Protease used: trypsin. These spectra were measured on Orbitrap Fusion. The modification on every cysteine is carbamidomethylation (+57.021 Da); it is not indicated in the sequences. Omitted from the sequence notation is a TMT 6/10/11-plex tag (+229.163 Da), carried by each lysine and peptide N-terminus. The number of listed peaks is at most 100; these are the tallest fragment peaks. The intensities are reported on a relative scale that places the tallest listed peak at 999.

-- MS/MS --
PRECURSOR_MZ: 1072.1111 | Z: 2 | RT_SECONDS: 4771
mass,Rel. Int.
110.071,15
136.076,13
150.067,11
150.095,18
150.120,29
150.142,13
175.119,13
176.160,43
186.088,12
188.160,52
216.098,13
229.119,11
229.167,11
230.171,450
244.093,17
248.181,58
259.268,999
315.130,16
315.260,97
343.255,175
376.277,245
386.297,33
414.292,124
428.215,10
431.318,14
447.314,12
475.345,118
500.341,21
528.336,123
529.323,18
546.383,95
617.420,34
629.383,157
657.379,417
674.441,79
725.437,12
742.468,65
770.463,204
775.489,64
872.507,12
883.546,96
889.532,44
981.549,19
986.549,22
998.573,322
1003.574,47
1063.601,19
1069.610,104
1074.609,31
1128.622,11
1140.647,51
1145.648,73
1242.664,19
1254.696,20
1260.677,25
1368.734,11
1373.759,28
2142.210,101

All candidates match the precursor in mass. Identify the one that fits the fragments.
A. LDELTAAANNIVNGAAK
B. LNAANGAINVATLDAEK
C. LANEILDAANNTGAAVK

C fits best. Ion matches (b and y): 6 for A, 4 for B and 23 for C.

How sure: 99%
Annotated peaks: internal AN (186.088), internal NT (216.098), internal LD (229.119), intact tag (230.171), internal NE (244.093), internal ANE (315.130), a1 (315.260), b1 (343.255), y1 (376.277), a2 (386.297), b2 (414.292), internal ANEI (428.215), y2 (475.345), a3 (500.341), b3 (528.336), y3 (546.383), y4 (617.420), a4 (629.383), b4 (657.379), y5 (674.441), a5 (742.468), b5 (770.463), y6 (775.489), y7-17 (872.507), b6 (883.546), y7 (889.532), b7-17 (981.549), y8-17 (986.549), b7 (998.573), y8 (1003.574), precursor-17^2+ (1063.601), b8 (1069.610), y9 (1074.609), y10-17 (1128.622), b9 (1140.647), y10 (1145.648), y11-18 (1242.664), b10 (1254.696), y11 (1260.677), b11 (1368.734), y12 (1373.759)